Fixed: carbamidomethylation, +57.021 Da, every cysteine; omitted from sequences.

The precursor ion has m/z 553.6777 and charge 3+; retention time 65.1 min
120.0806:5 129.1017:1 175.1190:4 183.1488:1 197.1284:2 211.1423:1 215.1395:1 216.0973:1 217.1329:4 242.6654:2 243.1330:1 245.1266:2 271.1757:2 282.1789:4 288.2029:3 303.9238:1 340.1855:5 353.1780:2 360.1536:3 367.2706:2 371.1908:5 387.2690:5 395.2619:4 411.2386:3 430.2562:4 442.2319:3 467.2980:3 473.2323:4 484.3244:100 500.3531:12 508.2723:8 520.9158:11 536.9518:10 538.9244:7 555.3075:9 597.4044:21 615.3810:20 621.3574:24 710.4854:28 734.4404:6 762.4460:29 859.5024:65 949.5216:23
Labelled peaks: 175.1190 -> y(1) +R, 288.2029 -> y(2) +L, 387.2690 -> y(3) +V, 484.3244 -> y(4) +P, 242.6654 -> y(4)++, 597.4044 -> y(5) +I, 710.4854 -> y(6) +L, 211.1423 -> b(2) +LP, 282.1789 -> b(3) +A, 395.2619 -> b(4) +L, 621.3574 -> b(6) +PE, 734.4404 -> b(7) +L, 949.5216 -> b(9) +SQ, 271.1757 -> y(2)-NH3, 467.2980 -> y(4)-NH3, 183.1488 -> a(2), 367.2706 -> a(4), 197.1284 -> int PV, 215.1395 -> int EL-CO, 216.0973 -> int SQ, 243.1330 -> int EL, 340.1855 -> int LPE, 508.2723 -> int PALPE
ID: LPALPELSQLIPVLR (0.99)
Modified residues: none
Formula: C78H135N19O20
Precursor error: -1.1 ppm
Matched intensity: 56%
Cleavages seen: 11 of 14
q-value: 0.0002
Neutral mass: 1658.011 Da

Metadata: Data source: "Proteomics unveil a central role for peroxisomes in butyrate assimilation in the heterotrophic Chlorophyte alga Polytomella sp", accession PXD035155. Sample from Polytomella sp. SAG 198.80. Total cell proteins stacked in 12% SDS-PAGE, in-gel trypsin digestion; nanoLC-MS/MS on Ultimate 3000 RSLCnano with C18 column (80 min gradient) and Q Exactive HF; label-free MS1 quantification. Recorded for this sample: strain: SAG 198.80; material: cells; medium: HAP medium with acetate (1 gC/L); time: exponential growth phase. The proteins were cleaved with trypsin. Measurements were performed with Q Exactive HF as the instrument.